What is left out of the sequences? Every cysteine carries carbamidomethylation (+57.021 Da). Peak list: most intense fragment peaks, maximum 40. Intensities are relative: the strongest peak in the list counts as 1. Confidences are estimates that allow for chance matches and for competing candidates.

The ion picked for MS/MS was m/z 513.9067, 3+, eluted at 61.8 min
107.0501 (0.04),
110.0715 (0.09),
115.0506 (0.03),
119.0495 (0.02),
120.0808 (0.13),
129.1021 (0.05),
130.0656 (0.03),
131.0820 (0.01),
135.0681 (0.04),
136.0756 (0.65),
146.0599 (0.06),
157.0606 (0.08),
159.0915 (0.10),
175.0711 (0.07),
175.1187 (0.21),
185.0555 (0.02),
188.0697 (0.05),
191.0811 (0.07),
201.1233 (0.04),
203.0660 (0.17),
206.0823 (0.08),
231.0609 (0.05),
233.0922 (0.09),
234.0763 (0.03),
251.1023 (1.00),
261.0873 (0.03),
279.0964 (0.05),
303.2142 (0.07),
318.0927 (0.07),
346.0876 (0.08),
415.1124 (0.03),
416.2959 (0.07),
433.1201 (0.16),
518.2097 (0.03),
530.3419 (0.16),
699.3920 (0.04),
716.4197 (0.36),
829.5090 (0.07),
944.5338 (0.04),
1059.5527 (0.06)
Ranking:
1. DYSDDDIWNLKR, 99%
Calculated monoisotopic mass: 1538.7001 Da; Matched intensity: 78%; Observed mass: 1538.698 Da
Fragment ions: a2+ (251.1023) | immonium Y (136.0756) | y5+ (716.4197) | y1+ (175.1187) | int. SD (203.0660) | int. SDDD (433.1201) | y4+ (530.3419) | immonium W (159.0915) | int. DDD (346.0876) | int. SDD (318.0927) | y6+ (829.5090) | int. SD-CO (175.0711) | y2+ (303.2142) | y3+ (416.2959) | y8+ (1059.5527) | b2+ (279.0964) | int. DD (231.0609) | y7+ (944.5338) | y5-NH3+ (699.3920) | b2-H2O+ (261.0873) | int. SD-H2O (185.0555)

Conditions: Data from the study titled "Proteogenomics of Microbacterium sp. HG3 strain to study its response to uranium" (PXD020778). The sample was prepared from Microbacterium sp. The sample: strain: HG3. Digestion enzyme: trypsin. Acquisition was done on Q Exactive HF.